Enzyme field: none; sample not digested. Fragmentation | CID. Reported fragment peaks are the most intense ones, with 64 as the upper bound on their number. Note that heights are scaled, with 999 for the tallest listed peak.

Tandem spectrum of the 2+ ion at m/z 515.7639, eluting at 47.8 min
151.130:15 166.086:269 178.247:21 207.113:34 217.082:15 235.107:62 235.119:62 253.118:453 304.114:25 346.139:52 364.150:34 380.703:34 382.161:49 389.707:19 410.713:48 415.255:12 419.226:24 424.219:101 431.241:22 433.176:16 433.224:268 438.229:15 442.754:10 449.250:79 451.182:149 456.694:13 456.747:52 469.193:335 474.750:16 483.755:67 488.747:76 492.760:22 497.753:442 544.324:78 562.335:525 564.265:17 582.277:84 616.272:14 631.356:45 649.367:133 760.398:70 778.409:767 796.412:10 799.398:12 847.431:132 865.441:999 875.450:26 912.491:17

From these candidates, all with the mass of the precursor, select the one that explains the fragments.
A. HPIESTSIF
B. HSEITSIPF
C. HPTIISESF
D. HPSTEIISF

C fits best. The b and y ions that match come to 5 for A, 3 for B, 14 for C and 8 for D.

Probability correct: 99%
Interpreted peaks:
mz,ion
166.09,y1 +F
253.12,y2 +S
382.16,y3 +E
469.19,y4 +S
582.28,y5 +I
796.41,y7 +TI
235.12,b2 +HP
449.25,b4 +TI
562.34,b5 +I
649.37,b6 +S
778.41,b7 +E
389.71,b7²⁺
865.44,b8 +S
433.22,b8²⁺
235.11,y2-H2O
364.15,y3-H2O
451.18,y4-H2O
564.27,y5-H2O
875.45,y8-H2O
431.24,b4-H2O
544.32,b5-H2O
631.36,b6-H2O
760.40,b7-H2O
380.70,b7-H2O²⁺
847.43,b8-H2O
424.22,b8-H2O²⁺
217.08,int(SE)
304.11,int(SES)
415.26,int(TIIS)